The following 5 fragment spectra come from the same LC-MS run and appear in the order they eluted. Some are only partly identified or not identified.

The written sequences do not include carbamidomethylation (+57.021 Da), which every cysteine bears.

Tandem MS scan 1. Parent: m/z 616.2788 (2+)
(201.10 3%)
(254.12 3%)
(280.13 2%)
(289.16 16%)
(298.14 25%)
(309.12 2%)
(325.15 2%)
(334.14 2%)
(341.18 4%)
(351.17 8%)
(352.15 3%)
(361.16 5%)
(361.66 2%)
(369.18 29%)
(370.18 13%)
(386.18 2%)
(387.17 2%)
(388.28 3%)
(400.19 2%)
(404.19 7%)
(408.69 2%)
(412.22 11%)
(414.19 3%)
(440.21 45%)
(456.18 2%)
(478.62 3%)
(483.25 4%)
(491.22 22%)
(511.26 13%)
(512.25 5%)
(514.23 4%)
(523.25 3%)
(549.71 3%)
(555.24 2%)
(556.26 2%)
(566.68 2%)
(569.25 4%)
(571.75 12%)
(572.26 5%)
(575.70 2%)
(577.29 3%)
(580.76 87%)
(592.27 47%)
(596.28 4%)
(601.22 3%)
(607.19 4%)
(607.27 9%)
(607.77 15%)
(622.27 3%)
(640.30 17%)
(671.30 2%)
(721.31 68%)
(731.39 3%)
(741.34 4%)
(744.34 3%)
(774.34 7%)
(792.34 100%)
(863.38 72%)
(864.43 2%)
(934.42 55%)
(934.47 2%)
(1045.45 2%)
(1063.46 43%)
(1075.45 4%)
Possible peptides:
1. APEAAAETSN(deam)GGR (very high)
Peak identities:
(201.10 3%) = unknown
(254.12 3%) = unknown
(280.13 2%) = unknown
(289.16 16%) = y3
(298.14 25%) = b3
(309.12 2%) = unknown
(325.15 2%) = unknown
(334.14 2%) = unknown
(341.18 4%) = unknown
(351.17 8%) = b4-H2O
(352.15 3%) = y7-H2O²⁺
(361.16 5%) = y7²⁺
(361.66 2%) = unknown
(369.18 29%) = b4
(370.18 13%) = unknown
(386.18 2%) = y4-H2O
(387.17 2%) = unknown
(388.28 3%) = unknown
(400.19 2%) = unknown
(404.19 7%) = y4
(408.69 2%) = unknown
(412.22 11%) = unknown
(414.19 3%) = unknown
(440.21 45%) = b5
(456.18 2%) = unknown
(478.62 3%) = unknown
(483.25 4%) = a6
(491.22 22%) = y5
(511.26 13%) = b6
(512.25 5%) = unknown
(514.23 4%) = unknown
(523.25 3%) = unknown
(549.71 3%) = unknown
(555.24 2%) = unknown
(556.26 2%) = unknown
(566.68 2%) = unknown
(569.25 4%) = int. PEAAAE
(571.75 12%) = y12-H2O²⁺
(572.26 5%) = unknown
(575.70 2%) = unknown
(577.29 3%) = unknown
(580.76 87%) = y12²⁺
(592.27 47%) = y6
(596.28 4%) = unknown
(601.22 3%) = unknown
(607.19 4%) = unknown
(607.27 9%) = prec-H2O²⁺
(607.77 15%) = unknown
(622.27 3%) = unknown
(640.30 17%) = b7
(671.30 2%) = unknown
(721.31 68%) = y7
(731.39 3%) = unknown
(741.34 4%) = b8
(744.34 3%) = unknown
(774.34 7%) = y8-H2O
(792.34 100%) = y8
(863.38 72%) = y9
(864.43 2%) = unknown
(934.42 55%) = y10
(934.47 2%) = unknown
(1045.45 2%) = y11-H2O
(1063.46 43%) = y11
(1075.45 4%) = unknown

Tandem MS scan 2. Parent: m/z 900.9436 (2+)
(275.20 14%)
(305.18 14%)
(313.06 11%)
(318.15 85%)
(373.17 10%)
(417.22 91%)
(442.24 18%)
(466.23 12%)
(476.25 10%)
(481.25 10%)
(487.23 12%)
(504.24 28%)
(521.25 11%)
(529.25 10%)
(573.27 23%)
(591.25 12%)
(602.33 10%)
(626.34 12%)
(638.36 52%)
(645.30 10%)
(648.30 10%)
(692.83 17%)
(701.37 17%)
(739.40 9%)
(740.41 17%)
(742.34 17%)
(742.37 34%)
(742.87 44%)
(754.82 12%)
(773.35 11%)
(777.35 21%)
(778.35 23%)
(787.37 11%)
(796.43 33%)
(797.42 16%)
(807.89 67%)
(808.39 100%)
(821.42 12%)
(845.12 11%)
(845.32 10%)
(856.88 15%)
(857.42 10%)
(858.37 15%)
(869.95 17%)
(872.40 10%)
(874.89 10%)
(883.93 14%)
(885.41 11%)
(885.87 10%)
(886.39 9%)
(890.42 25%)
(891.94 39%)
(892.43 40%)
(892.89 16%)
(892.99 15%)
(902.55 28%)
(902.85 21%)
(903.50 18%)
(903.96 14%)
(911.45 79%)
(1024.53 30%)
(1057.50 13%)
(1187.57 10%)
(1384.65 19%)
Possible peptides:
1. SVMVSSGEIN(deam)GTPVHASK (high)
Peak identities:
(275.20 14%) = unknown
(305.18 14%) = y3
(313.06 11%) = unknown
(318.15 85%) = b3
(373.17 10%) = unknown
(417.22 91%) = b4
(442.24 18%) = y4
(466.23 12%) = unknown
(476.25 10%) = a5
(481.25 10%) = unknown
(487.23 12%) = unknown
(504.24 28%) = b5
(521.25 11%) = unknown
(529.25 10%) = unknown
(573.27 23%) = b6-H2O
(591.25 12%) = unknown
(602.33 10%) = unknown
(626.34 12%) = unknown
(638.36 52%) = y6
(645.30 10%) = unknown
(648.30 10%) = b7
(692.83 17%) = y14²⁺
(701.37 17%) = unknown
(739.40 9%) = y7
(740.41 17%) = unknown
(742.34 17%) = unknown
(742.37 34%) = y15²⁺
(742.87 44%) = y15²⁺+i
(754.82 12%) = unknown
(773.35 11%) = unknown
(777.35 21%) = b8
(778.35 23%) = unknown
(787.37 11%) = unknown
(796.43 33%) = y8
(797.42 16%) = unknown
(807.89 67%) = y16²⁺
(808.39 100%) = y16²⁺+i
(821.42 12%) = unknown
(845.12 11%) = unknown
(845.32 10%) = unknown
(856.88 15%) = unknown
(857.42 10%) = y17²⁺
(858.37 15%) = unknown
(869.95 17%) = unknown
(872.40 10%) = b9-H2O
(874.89 10%) = unknown
(883.93 14%) = unknown
(885.41 11%) = unknown
(885.87 10%) = unknown
(886.39 9%) = unknown
(890.42 25%) = b9
(891.94 39%) = prec-H2O²⁺
(892.43 40%) = prec-NH3²⁺
(892.89 16%) = unknown
(892.99 15%) = unknown
(902.55 28%) = unknown
(902.85 21%) = unknown
(903.50 18%) = unknown
(903.96 14%) = unknown
(911.45 79%) = y9
(1024.53 30%) = y10
(1057.50 13%) = unknown
(1187.57 10%) = unknown
(1384.65 19%) = y14

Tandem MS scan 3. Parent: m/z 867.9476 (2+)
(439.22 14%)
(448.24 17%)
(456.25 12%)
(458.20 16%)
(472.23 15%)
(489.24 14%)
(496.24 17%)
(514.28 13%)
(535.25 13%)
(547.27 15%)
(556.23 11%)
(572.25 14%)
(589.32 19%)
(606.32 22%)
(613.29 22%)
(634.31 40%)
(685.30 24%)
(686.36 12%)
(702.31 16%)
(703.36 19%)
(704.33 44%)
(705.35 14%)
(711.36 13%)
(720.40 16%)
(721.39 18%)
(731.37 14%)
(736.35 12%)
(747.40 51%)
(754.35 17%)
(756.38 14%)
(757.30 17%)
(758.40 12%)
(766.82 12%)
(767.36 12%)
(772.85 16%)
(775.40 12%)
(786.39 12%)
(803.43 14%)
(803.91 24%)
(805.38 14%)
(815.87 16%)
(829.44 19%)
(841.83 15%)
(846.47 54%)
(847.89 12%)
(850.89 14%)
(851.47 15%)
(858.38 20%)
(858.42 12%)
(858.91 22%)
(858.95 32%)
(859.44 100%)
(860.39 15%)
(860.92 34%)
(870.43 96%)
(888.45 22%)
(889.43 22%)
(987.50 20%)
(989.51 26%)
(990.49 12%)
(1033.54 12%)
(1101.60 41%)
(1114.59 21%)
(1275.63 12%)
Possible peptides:
1. KYNEVLVGQN(deam)EELAK (low)
2. KYNEVLVGQ(deam)NEELAK (very low)
3. KYNEVLVGQNEELAK with an M+1 precursor (very low)
Peak identities (top candidate):
(439.22 14%) = unknown
(448.24 17%) = unknown
(456.25 12%) = int. NEVL
(458.20 16%) = unknown
(472.23 15%) = unknown
(489.24 14%) = unknown
(496.24 17%) = unknown
(514.28 13%) = unknown
(535.25 13%) = b4
(547.27 15%) = unknown
(556.23 11%) = unknown
(572.25 14%) = unknown
(589.32 19%) = y5
(606.32 22%) = a5
(613.29 22%) = unknown
(634.31 40%) = b5
(685.30 24%) = unknown
(686.36 12%) = unknown
(702.31 16%) = unknown
(703.36 19%) = unknown
(704.33 44%) = y6
(705.35 14%) = unknown
(711.36 13%) = unknown
(720.40 16%) = unknown
(721.39 18%) = unknown
(731.37 14%) = unknown
(736.35 12%) = unknown
(747.40 51%) = b6
(754.35 17%) = unknown
(756.38 14%) = unknown
(757.30 17%) = unknown
(758.40 12%) = unknown
(766.82 12%) = unknown
(767.36 12%) = unknown
(772.85 16%) = unknown
(775.40 12%) = unknown
(786.39 12%) = b14-NH3²⁺
(803.43 14%) = unknown
(803.91 24%) = y14²⁺
(805.38 14%) = unknown
(815.87 16%) = unknown
(829.44 19%) = b7-NH3
(841.83 15%) = unknown
(846.47 54%) = b7
(847.89 12%) = unknown
(850.89 14%) = unknown
(851.47 15%) = unknown
(858.38 20%) = unknown
(858.42 12%) = unknown
(858.91 22%) = unknown
(858.95 32%) = prec-H2O²⁺
(859.44 100%) = prec-NH3²⁺
(860.39 15%) = unknown
(860.92 34%) = unknown
(870.43 96%) = unknown
(888.45 22%) = unknown
(889.43 22%) = y8
(987.50 20%) = unknown
(989.51 26%) = unknown
(990.49 12%) = unknown
(1033.54 12%) = unknown
(1101.60 41%) = unknown
(1114.59 21%) = unknown
(1275.63 12%) = b11

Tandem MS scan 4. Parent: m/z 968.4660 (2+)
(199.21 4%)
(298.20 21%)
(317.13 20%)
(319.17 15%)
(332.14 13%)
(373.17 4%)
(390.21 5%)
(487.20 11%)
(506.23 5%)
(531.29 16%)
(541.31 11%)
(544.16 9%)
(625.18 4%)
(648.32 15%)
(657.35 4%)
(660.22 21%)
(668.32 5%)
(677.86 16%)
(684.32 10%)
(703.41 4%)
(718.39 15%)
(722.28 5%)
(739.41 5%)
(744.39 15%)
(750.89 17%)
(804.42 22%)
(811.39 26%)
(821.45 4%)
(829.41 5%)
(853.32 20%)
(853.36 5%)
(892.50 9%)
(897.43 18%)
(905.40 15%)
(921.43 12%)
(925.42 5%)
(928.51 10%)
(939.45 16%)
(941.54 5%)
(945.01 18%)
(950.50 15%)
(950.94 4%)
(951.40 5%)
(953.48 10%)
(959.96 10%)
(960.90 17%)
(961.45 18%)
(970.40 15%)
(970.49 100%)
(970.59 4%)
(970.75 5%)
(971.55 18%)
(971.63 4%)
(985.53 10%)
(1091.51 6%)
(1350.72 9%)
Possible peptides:
1. GVCMHHDLGPLGSAINTR with an M+1 precursor (very high)
Peak identities:
(199.21 4%) = unknown
(298.20 21%) = unknown
(317.13 20%) = b3
(319.17 15%) = unknown
(332.14 13%) = unknown
(373.17 4%) = unknown
(390.21 5%) = y3
(487.20 11%) = unknown
(506.23 5%) = unknown
(531.29 16%) = unknown
(541.31 11%) = y11-NH3²⁺
(544.16 9%) = unknown
(625.18 4%) = unknown
(648.32 15%) = unknown
(657.35 4%) = unknown
(660.22 21%) = unknown
(668.32 5%) = unknown
(677.86 16%) = unknown
(684.32 10%) = unknown
(703.41 4%) = unknown
(718.39 15%) = y7
(722.28 5%) = b6
(739.41 5%) = unknown
(744.39 15%) = y14²⁺
(750.89 17%) = unknown
(804.42 22%) = unknown
(811.39 26%) = unknown
(821.45 4%) = unknown
(829.41 5%) = unknown
(853.32 20%) = unknown
(853.36 5%) = unknown
(892.50 9%) = unknown
(897.43 18%) = unknown
(905.40 15%) = unknown
(921.43 12%) = unknown
(925.42 5%) = unknown
(928.51 10%) = y9
(939.45 16%) = y17²⁺
(941.54 5%) = unknown
(945.01 18%) = unknown
(950.50 15%) = unknown
(950.94 4%) = unknown
(951.40 5%) = unknown
(953.48 10%) = unknown
(959.96 10%) = unknown
(960.90 17%) = unknown
(961.45 18%) = unknown
(970.40 15%) = unknown
(970.49 100%) = unknown
(970.59 4%) = unknown
(970.75 5%) = unknown
(971.55 18%) = unknown
(971.63 4%) = unknown
(985.53 10%) = y10
(1091.51 6%) = unknown
(1350.72 9%) = y13

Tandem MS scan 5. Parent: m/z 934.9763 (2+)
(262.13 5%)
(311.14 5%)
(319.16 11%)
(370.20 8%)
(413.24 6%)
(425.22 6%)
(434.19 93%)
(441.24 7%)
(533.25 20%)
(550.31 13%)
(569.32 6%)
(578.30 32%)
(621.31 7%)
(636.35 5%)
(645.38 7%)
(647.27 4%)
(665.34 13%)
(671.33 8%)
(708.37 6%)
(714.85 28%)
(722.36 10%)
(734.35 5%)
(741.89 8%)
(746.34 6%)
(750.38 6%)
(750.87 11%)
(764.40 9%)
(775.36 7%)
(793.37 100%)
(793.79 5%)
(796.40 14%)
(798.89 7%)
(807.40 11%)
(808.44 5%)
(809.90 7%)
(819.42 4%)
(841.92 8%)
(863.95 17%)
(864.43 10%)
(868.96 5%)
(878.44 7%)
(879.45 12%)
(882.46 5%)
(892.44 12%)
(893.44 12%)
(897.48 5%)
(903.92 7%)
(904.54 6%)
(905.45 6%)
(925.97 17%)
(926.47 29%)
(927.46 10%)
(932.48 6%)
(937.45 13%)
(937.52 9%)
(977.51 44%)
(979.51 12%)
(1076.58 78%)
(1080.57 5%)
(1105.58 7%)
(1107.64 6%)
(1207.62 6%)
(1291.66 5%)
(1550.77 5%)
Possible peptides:
1. AAINAHSVNVVPYVN(deam)GDK (very high)
Peak identities:
(262.13 5%) = unknown
(311.14 5%) = unknown
(319.16 11%) = y3
(370.20 8%) = unknown
(413.24 6%) = unknown
(425.22 6%) = unknown
(434.19 93%) = y4
(441.24 7%) = b5
(533.25 20%) = y5
(550.31 13%) = a6
(569.32 6%) = unknown
(578.30 32%) = b6
(621.31 7%) = unknown
(636.35 5%) = unknown
(645.38 7%) = unknown
(647.27 4%) = unknown
(665.34 13%) = b7
(671.33 8%) = unknown
(708.37 6%) = unknown
(714.85 28%) = y13²⁺
(722.36 10%) = unknown
(734.35 5%) = unknown
(741.89 8%) = unknown
(746.34 6%) = unknown
(750.38 6%) = y14²⁺
(750.87 11%) = unknown
(764.40 9%) = b8
(775.36 7%) = y7-H2O
(793.37 100%) = y7
(793.79 5%) = unknown
(796.40 14%) = unknown
(798.89 7%) = y15-NH3²⁺
(807.40 11%) = y15²⁺
(808.44 5%) = unknown
(809.90 7%) = unknown
(819.42 4%) = unknown
(841.92 8%) = unknown
(863.95 17%) = y16²⁺
(864.43 10%) = unknown
(868.96 5%) = unknown
(878.44 7%) = b9
(879.45 12%) = unknown
(882.46 5%) = unknown
(892.44 12%) = y8
(893.44 12%) = y8+i
(897.48 5%) = unknown
(903.92 7%) = unknown
(904.54 6%) = unknown
(905.45 6%) = unknown
(925.97 17%) = prec-H2O²⁺
(926.47 29%) = prec-NH3²⁺
(927.46 10%) = unknown
(932.48 6%) = unknown
(937.45 13%) = unknown
(937.52 9%) = unknown
(977.51 44%) = b10
(979.51 12%) = unknown
(1076.58 78%) = b11
(1080.57 5%) = unknown
(1105.58 7%) = unknown
(1107.64 6%) = unknown
(1207.62 6%) = unknown
(1291.66 5%) = y12
(1550.77 5%) = b15

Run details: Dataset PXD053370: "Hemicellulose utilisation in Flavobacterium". Material from Flavobacterium sp. F52 was analysed. The proteins had been digested by trypsin. Analysis was carried out on Orbitrap Fusion.